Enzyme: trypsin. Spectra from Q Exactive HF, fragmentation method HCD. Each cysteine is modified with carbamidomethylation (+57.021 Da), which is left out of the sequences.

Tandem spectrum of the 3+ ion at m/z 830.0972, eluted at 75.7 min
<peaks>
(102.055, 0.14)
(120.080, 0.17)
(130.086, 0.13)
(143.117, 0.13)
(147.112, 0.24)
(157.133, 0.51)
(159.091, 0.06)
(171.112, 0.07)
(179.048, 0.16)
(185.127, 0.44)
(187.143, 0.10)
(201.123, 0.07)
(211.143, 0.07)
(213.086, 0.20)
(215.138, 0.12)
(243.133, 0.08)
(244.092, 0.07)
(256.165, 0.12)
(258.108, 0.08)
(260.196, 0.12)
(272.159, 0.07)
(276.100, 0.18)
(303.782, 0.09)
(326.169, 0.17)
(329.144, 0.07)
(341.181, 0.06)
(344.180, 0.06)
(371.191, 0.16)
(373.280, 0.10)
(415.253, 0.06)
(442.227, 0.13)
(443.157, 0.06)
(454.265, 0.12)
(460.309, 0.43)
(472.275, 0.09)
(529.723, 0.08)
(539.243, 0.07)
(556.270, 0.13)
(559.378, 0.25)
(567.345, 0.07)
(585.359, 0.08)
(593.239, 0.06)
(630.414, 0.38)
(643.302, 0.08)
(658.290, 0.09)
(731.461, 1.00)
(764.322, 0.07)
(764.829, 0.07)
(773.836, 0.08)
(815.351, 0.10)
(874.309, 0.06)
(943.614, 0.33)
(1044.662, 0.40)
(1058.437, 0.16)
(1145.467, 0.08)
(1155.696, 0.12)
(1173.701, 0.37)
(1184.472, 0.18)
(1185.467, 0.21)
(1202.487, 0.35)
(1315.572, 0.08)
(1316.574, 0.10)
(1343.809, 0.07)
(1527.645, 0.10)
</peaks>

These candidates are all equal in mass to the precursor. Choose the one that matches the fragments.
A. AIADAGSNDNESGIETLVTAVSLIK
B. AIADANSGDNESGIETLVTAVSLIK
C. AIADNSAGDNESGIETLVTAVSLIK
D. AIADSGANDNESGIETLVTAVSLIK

B; AIADANSGDNESGIETLVTAVSLIK.

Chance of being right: 0.99
Assignments: 731.461 [y7] | 157.133 [a2] | 185.127 [b2] | 460.309 [y4] | 1044.662 [y10] | 630.414 [y6] | 1173.701 [y11] | 1202.487 [b13] | 943.614 [y9] | 559.378 [y5] | 147.112 [y1] | 1185.467 [b13-17] | 1184.472 [b13-18] | 326.169 [internal-IET-18] | 371.191 [b4] | 1058.437 [b11] | 102.055 [imm(E)] | 442.227 [b5] | 130.086 [y1-17] | 556.270 [b6] | 143.117 [internal-GI-28] | 215.138 [internal-TL] | 1155.696 [y11-18] | 260.196 [y2] | 256.165 [b3] | 1316.574 [b14 13C] | 1527.645 [b16-18] | 187.143 [y3(2+)] | 373.280 [y3] | 815.351 [b9] | 1315.572 [b14] | 243.133 [internal-IE] | 258.108 [internal-ADA] | 643.302 [b7] | 1145.467 [b12] | 201.123 [internal-VT] | 171.112 [internal-GI] | 539.243 [b6-17] | 1343.809 [y13] | 244.092 [internal-NE] | 272.159 [internal-VTA] | 344.180 [internal-IET] | 415.253 [internal-TLVT]